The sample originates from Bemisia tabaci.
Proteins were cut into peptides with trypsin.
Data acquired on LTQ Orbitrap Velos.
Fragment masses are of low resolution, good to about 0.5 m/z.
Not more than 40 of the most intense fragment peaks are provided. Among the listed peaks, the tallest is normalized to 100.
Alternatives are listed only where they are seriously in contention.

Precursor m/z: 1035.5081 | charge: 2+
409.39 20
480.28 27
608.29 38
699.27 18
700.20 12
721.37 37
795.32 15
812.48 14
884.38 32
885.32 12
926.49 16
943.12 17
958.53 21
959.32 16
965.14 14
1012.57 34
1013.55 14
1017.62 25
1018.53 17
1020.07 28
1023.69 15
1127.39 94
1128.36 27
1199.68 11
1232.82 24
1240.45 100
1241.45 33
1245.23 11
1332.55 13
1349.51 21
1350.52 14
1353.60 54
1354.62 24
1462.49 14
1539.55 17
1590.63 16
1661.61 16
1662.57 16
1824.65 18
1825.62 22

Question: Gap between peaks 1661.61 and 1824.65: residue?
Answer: They sit 163.04 apart, and that matches tyrosine (Y) (residue mass 163.06).

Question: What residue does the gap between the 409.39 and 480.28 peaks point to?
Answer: It works out to 70.89, which fits alanine (A) (residue mass 71.04).

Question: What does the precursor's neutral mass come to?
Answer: 2069.002 Da, i.e. (m/z − 1.00728) × 2.

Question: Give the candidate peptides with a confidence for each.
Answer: SVDDNWLLDQYLQAYAR
Match confidence: 0.90

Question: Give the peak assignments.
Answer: {"1240.45": "y10", "1127.39": "y9", "1353.60": "y11", "608.29": "y5", "721.37": "y6", "1012.57": "y8", "1241.45": "y10 M+1", "884.38": "y7", "480.28": "y4", "1128.36": "y9 M+1", "1354.62": "y11 M+1", "1825.62": "b15 M+1", "1349.51": "b11", "409.39": "y3", "1824.65": "b15", "699.27": "b6-H2O", "1539.55": "y12", "1662.57": "b14 M+1", "926.49": "b8-NH3", "1590.63": "b13", "1661.61": "b14", "1350.52": "b11 M+1", "1013.55": "y8 M+1", "1462.49": "b12", "1332.55": "b11-NH3", "885.32": "y7 M+1"}